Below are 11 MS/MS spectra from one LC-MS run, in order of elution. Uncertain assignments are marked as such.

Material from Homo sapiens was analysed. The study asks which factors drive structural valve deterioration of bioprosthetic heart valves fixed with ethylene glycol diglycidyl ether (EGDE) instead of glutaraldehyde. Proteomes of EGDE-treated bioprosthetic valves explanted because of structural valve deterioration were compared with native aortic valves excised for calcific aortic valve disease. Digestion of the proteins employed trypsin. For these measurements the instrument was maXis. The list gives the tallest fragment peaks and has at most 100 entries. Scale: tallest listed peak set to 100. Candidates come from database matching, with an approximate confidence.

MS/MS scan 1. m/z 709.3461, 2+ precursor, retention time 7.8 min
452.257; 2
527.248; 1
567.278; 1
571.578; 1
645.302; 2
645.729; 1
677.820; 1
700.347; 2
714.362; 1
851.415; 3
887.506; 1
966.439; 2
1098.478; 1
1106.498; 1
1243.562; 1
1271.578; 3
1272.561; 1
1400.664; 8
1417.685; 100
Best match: RSENINHN(deam)SAFK
Confidence: 90%
Other contenders: n/a
Chemical formula: C59H92N20O21 | Monoisotopic mass: 1416.6746 Da | Mass error: +2.2 ppm | Backbone bonds with an ion: 5 of 11
What each peak is:
mz,ion
452.26,y4
527.25,b9^2+
567.28,y5
700.35,precursor-H2O^2+
714.36,b6
851.42,b7
966.44,b8
1106.50,b10-H2O
1243.56,y11-H2O
1271.58,b11
1417.69,precursor

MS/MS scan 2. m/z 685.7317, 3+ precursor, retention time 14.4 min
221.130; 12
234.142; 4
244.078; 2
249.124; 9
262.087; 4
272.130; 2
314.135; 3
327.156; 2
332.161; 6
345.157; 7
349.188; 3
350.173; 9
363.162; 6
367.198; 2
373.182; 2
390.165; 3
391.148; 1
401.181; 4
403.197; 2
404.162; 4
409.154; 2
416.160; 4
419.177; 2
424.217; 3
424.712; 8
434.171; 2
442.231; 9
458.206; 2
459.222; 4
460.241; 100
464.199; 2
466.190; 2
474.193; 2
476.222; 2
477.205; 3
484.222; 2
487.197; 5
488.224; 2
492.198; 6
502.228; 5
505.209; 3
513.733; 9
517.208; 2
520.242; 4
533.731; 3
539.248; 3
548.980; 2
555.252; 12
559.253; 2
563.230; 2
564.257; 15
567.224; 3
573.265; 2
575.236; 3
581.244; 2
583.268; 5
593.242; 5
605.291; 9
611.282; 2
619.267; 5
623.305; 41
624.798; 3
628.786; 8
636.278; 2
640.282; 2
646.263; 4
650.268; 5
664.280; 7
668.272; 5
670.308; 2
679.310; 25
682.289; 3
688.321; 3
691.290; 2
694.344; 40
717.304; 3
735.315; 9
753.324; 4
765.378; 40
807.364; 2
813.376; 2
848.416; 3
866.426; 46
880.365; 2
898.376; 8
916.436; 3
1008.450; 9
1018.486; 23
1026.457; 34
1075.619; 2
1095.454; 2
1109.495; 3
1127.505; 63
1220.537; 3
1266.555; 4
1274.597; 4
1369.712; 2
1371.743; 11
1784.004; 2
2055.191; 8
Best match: no reliable match

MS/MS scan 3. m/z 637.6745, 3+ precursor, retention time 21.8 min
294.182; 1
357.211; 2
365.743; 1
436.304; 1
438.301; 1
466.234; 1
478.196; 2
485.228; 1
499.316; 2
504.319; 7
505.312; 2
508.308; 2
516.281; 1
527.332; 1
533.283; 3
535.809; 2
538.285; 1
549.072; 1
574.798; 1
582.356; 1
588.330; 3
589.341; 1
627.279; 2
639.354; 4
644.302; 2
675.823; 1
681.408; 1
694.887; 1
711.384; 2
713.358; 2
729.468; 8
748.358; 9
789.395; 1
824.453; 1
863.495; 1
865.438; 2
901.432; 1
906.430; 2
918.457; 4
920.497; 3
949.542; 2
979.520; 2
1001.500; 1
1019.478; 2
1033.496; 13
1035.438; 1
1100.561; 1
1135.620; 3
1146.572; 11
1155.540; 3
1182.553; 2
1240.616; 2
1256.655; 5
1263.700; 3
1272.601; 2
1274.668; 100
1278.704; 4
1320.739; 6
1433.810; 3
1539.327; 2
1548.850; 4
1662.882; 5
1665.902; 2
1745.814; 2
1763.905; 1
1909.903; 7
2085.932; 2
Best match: FTNDIK(cam)DAGYPKPIFK
Confidence: 70%
Other contenders: n/a
What each peak is:
mz,ion
294.18,y2
478.20,b4
504.32,y4
729.47,y6
949.54,y8
1019.48,b9
1135.62,y10
1182.55,b10
1320.74,y11
1433.81,y12
1548.85,y13
1662.88,y14
1763.91,y15

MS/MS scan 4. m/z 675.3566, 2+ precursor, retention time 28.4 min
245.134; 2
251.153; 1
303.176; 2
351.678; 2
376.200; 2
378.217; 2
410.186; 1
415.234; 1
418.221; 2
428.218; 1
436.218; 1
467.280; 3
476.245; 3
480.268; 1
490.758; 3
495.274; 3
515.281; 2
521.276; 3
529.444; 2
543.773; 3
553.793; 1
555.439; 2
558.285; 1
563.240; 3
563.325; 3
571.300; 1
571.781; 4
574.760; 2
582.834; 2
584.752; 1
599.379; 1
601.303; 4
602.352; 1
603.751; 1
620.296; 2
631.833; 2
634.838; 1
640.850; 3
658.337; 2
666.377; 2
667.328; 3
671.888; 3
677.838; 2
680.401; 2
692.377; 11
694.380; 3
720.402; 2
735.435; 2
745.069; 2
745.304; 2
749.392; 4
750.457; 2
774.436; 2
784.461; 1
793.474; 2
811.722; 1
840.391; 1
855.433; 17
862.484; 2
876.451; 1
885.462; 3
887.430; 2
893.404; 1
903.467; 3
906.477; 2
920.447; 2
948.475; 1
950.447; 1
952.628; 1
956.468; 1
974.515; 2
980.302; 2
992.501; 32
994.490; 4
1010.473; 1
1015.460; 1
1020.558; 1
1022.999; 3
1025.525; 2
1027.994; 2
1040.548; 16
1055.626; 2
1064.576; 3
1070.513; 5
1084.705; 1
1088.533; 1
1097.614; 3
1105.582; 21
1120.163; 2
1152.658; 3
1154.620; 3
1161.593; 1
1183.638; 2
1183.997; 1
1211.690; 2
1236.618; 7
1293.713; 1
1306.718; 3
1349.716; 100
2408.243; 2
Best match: LMLHYEFLQR
Confidence: 99%
Other contenders: n/a
Chemical formula: C63H96N16O15S | Monoisotopic mass: 1348.6962 Da | Mass error: +1.8 ppm | Backbone bonds with an ion: 7 of 9
What each peak is:
mz,ion
245.13,b2
303.18,y2
428.22,y6^2+
467.28,a4
495.27,b4
563.33,y4
658.34,b5
692.38,y5
855.43,y6
992.50,y7
1088.53,y8-NH3
1105.58,y8
1236.62,y9

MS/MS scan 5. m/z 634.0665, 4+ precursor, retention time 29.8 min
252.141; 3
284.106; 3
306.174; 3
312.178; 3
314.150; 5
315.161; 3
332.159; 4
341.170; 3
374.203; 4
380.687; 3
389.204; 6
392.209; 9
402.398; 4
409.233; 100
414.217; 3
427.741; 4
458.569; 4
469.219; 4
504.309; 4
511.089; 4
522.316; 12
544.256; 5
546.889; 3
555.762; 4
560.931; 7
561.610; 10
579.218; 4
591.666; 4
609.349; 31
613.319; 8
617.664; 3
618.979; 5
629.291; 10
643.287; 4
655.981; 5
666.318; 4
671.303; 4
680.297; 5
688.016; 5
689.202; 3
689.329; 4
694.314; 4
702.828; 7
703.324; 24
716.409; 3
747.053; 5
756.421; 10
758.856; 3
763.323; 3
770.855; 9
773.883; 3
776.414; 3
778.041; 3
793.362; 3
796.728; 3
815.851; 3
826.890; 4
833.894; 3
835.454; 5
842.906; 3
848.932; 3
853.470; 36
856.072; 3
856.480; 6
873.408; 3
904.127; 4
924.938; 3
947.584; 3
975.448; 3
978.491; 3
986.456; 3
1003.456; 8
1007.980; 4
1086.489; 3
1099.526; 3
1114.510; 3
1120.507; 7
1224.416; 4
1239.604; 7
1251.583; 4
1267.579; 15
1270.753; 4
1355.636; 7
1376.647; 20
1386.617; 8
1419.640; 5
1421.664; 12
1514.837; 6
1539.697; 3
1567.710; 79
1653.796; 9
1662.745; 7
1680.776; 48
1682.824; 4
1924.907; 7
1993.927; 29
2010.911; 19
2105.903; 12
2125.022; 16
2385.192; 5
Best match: unidentified

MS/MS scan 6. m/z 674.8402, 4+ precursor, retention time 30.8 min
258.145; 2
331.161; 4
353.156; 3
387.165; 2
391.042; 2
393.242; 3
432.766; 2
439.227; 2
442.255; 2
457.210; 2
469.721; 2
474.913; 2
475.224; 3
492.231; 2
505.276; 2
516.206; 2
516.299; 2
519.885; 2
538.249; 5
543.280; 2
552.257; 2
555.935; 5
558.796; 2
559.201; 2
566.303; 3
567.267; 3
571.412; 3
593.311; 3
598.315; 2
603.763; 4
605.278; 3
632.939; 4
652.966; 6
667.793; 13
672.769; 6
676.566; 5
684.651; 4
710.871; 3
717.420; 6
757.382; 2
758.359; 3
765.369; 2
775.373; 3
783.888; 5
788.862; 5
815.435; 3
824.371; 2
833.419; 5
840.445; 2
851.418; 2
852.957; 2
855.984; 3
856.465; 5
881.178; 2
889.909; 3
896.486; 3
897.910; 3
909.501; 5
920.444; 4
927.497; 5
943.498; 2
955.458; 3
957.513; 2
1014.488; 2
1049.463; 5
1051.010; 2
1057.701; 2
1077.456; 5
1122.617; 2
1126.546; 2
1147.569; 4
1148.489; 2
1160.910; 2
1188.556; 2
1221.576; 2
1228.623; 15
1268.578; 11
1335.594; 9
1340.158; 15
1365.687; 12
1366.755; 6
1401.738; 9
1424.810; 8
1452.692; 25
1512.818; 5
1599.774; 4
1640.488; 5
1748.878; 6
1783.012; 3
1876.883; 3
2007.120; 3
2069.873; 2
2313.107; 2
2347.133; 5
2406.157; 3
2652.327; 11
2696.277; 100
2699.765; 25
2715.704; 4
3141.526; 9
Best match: NFRTEHYEEQIEAFK(cam)SIIQEK
Confidence: 40%
Other contenders: n/a
What each peak is:
mz,ion
258.15,y2-H2O
516.30,y8-H2O^2+
603.76,b9^2+
667.79,b10^2+
717.42,y6
788.86,b12^2+
824.37,b13^2+
897.91,b14^2+
1077.46,b8
1748.88,y14

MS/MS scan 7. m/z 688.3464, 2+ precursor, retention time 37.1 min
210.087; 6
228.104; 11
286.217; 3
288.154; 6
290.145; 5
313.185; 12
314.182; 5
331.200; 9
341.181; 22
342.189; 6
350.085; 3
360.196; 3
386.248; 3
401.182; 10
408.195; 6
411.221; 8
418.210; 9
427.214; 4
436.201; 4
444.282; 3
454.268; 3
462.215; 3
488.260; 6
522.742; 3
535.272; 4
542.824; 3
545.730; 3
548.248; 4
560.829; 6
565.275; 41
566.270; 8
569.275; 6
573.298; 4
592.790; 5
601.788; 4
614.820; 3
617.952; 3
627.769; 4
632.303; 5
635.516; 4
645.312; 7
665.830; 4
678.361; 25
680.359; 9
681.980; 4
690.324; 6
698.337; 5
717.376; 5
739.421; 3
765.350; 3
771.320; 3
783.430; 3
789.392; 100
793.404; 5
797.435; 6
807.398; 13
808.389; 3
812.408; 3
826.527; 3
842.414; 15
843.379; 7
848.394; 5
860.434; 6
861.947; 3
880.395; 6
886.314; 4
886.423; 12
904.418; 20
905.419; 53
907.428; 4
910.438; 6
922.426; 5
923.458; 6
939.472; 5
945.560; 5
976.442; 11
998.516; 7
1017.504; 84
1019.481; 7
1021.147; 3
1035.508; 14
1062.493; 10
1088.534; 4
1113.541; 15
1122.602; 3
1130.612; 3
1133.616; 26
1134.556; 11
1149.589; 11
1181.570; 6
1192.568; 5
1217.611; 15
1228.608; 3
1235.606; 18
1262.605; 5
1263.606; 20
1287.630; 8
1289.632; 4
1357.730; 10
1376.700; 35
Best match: ASS(-h2o)IIDELFQDR
Confidence: 60%
Other contenders: AS(-h2o)SIIDELFQDR, 20%; ASSIID(-h2o)ELFQDR, 5%
Localization is not certain.
What each peak is (top candidate):
mz,ion
210.09,b3-H2O
290.15,y2
313.19,a4
341.18,b4
401.18,y3-NH3
411.22,int S(-h2o)IID
418.21,y3
454.27,b5
548.25,y4-NH3
565.28,y4
678.36,y5
698.34,b7
789.39,y6-H2O
793.40,b8-H2O
807.40,y6
904.42,y7-H2O
922.43,y7
1017.50,y8-H2O
1035.51,y8
1217.61,y10
1287.63,y11-NH3

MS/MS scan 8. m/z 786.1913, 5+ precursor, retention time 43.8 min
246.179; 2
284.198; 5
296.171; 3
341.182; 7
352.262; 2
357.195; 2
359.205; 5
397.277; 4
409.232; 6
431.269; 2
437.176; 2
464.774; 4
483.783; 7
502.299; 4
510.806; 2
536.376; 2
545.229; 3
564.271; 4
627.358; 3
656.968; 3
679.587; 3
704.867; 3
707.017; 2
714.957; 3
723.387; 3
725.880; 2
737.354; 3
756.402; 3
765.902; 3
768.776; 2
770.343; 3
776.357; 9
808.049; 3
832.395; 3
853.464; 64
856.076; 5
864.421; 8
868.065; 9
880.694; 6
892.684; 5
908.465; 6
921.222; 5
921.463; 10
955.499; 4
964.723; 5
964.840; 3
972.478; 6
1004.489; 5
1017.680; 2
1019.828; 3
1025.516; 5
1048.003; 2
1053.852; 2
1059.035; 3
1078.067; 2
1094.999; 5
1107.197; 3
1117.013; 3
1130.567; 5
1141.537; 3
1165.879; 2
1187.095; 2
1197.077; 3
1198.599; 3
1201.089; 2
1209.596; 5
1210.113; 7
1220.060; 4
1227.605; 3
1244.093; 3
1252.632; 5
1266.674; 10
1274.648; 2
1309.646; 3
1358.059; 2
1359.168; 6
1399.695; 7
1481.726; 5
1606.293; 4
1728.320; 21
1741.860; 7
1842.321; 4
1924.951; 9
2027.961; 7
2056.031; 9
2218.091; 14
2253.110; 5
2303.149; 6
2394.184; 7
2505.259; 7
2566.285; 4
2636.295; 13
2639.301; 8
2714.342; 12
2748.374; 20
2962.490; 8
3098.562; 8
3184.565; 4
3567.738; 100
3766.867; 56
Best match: ASSIIDELFQDRFFTREPQDTYHYLPFSLPHR isolated at M+1
Confidence: 40%
Other contenders: ASSIIDELFQDRFFTREPQ(deam)DTYHYLPFSLPHR, 25%; ASSIIDELFQ(deam)DRFFTREPQDTYHYLPFSLPHR, 20%
What each peak is (top candidate):
mz,ion
296.17,y5-H2O^2+
341.18,b4-H2O
409.23,y3
483.78,y8^2+
756.40,y6
765.90,y12^2+
853.46,y7
1198.60,b20^2+
1227.61,y29^3+
1266.67,y10
2056.03,b17
3567.74,y28

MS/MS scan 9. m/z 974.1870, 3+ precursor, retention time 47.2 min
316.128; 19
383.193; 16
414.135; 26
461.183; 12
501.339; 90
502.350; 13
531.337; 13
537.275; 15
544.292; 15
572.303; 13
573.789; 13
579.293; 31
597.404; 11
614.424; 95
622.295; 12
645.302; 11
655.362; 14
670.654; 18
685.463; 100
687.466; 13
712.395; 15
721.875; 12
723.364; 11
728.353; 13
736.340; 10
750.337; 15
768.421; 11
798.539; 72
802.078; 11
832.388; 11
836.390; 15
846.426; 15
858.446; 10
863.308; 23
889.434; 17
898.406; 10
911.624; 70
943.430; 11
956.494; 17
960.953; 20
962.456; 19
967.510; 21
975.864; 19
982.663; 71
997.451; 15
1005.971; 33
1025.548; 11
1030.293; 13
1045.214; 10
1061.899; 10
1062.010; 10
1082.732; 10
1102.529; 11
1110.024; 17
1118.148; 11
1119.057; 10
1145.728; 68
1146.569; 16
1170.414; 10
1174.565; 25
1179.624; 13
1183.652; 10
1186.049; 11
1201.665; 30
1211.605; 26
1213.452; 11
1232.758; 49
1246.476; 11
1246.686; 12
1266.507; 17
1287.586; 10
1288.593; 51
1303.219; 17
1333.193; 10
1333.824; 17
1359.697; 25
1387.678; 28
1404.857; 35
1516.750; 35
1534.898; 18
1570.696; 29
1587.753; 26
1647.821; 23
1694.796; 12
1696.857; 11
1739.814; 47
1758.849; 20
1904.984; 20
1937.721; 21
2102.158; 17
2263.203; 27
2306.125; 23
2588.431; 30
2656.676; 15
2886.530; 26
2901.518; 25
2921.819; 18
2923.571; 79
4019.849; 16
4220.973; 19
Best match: WEDPGK(cam)QLYNVEATSYALLALLQLK
Confidence: 60%
Other contenders: WED(cam)PGKQLYNVEATSYALLALLQLK, 10%
Localization is not certain.
What each peak is (top candidate):
mz,ion
316.13,b2
501.34,y4
597.40,y5-NH3
614.42,y5
685.46,y6
750.34,b12-NH3^2+
798.54,y7
836.39,b14-NH3^2+
898.41,b7
911.62,y8
960.95,b16-H2O^2+
982.66,y9
1062.01,b18^2+
1110.02,b19-NH3^2+
1145.73,y10
1174.57,b9
1232.76,y11
1288.59,b10
1303.22,y23^2+
1333.82,y12
1387.68,b11
1404.86,y13
1570.70,b13-NH3
1587.75,b13
2588.43,y23-NH3

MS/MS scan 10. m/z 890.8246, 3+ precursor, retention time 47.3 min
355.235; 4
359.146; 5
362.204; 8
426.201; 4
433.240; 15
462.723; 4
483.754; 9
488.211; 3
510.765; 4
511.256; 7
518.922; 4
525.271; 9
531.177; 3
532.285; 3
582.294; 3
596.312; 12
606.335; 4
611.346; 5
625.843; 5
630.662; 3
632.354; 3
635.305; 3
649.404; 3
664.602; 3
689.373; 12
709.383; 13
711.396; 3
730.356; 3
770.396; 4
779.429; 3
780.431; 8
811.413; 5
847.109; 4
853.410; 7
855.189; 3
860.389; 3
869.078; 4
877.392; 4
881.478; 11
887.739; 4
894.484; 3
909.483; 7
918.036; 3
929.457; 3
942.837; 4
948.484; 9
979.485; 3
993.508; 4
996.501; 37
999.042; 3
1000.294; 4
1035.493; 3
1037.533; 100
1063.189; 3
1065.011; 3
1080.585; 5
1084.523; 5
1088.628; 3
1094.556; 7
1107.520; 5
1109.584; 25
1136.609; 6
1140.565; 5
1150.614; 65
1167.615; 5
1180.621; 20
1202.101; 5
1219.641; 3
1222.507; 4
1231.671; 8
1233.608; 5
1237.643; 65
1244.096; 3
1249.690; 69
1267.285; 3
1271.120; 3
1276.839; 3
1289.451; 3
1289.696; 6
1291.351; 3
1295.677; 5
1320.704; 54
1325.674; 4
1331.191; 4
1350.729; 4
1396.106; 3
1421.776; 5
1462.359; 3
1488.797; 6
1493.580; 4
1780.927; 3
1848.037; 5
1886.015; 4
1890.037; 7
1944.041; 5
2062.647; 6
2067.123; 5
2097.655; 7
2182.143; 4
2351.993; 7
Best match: (cam)-LHLETDSLALVALGALDTALYAAGSK
Confidence: 25%
Other contenders: LH(cam)LETDSLALVALGALDTALYAAGSK, 10%
Localization is not certain.
What each peak is (top candidate):
mz,ion
355.24,int ALVA
362.20,y4
433.24,y5
483.75,b8^2+
532.29,b4-H2O
582.29,y12-NH3^2+
596.31,y6
709.38,y7
711.40,y15^2+
780.43,y8
853.41,b7
881.48,y9
948.48,b8-H2O
979.49,y10-NH3
996.50,y10
1037.53,b9
1109.58,y11
1150.61,b10
1180.62,y12
1219.64,y13-H2O
1231.67,b11-H2O
1237.64,y13
1249.69,b11
1320.70,b12
1350.73,y14
1421.78,y15
1944.04,b19-H2O

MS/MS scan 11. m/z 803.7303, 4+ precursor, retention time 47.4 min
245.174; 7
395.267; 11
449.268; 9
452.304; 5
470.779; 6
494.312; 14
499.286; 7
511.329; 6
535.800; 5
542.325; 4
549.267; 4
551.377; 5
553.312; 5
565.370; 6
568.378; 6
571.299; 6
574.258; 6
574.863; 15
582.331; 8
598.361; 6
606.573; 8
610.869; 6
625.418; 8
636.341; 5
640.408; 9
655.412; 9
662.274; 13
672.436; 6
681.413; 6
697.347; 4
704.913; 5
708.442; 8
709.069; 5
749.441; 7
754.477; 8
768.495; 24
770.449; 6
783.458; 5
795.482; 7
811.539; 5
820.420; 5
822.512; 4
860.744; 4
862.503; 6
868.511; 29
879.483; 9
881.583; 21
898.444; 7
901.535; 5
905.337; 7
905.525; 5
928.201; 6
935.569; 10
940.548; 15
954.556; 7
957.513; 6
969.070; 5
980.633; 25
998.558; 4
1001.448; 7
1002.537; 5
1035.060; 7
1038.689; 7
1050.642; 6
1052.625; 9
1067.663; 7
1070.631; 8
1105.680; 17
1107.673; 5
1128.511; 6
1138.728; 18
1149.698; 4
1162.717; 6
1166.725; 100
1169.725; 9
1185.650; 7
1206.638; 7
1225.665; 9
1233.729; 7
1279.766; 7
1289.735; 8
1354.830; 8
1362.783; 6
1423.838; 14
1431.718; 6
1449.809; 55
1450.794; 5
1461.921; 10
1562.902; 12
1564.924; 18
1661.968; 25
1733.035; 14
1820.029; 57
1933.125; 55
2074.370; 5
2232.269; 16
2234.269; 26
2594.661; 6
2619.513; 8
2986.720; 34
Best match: ILSVK(cam)GLLVGEILSAVLSQEGINILTHLPK
Confidence: 55%
Other contenders: (cam)-ILSVKGLLVGEILSAVLSQEGINILTHLPK, 10%
Localization is not certain.
What each peak is (top candidate):
mz,ion
395.27,b4-H2O
494.31,y4
574.86,b11-H2O^2+
640.41,b12^2+
655.41,b6
708.44,y6
768.50,b7
881.58,b8
935.57,y8
1105.68,y10
1138.73,a11
1149.70,b11-NH3
1166.73,b11
1362.78,y12
1449.81,y13
1461.92,b14-H2O
1562.90,y14
1661.97,y15
1820.03,y17
1933.13,y18
2232.27,y21